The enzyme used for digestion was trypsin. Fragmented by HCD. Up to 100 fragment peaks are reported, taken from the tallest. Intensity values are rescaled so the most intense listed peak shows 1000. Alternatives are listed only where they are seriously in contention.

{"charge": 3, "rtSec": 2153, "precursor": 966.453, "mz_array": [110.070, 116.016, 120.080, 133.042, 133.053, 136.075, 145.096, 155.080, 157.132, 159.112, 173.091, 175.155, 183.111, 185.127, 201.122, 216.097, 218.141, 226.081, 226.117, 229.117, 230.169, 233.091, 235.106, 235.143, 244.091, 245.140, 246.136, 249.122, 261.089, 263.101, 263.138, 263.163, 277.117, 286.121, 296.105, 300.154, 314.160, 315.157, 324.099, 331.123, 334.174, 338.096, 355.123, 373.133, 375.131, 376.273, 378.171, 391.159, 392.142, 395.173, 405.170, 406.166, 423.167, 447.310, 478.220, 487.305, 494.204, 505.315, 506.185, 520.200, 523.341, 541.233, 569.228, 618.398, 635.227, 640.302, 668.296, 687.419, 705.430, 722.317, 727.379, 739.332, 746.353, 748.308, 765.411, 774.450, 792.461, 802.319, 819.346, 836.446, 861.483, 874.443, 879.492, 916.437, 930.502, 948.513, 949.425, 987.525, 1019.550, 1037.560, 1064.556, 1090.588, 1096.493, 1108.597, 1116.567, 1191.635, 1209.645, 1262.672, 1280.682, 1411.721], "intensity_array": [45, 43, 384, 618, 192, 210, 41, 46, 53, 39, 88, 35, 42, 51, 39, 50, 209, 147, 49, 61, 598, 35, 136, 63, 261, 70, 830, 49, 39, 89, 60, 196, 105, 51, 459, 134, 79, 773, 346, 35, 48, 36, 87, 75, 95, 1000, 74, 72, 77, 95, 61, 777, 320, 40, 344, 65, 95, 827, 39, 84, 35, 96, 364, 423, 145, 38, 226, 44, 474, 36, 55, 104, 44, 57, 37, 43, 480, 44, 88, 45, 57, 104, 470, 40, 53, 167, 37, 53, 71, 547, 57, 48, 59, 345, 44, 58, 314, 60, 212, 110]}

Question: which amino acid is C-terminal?
Lysine, written K.

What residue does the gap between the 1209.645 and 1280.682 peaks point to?
The match is alanine (A): gap 71.037, residue mass 71.037.

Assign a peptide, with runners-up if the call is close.
[+229.1629]-C[+57.0215]YVALDFENEM[+15.9949]ATAASSSSLEK[+229.1629], probability 90%

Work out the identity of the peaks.
ion	m/z
immonium F	120.08
immonium C(cam)	133.04
immonium Y	136.08
tag ion	230.17
internal ALD	300.15
internal YVA	334.17
internal ENE-H2O	355.12
internal ENE	373.13
y1	376.27
internal FEN	391.16
internal DFE	392.14
y2-H2O	487.31
y2	505.32
internal DFEN	506.19
internal FENE	520.20
y3	618.40
y4-H2O	687.42
y4	705.43
y5-H2O	774.45
y5	792.46
b5	836.45
y6-H2O	861.48
y6	879.49
y7-H2O	948.51
y8-H2O	1019.55
y8	1037.56
y9-H2O	1090.59
y9	1108.60
y10-H2O	1191.64
y10	1209.65
y11-H2O	1262.67
y11	1280.68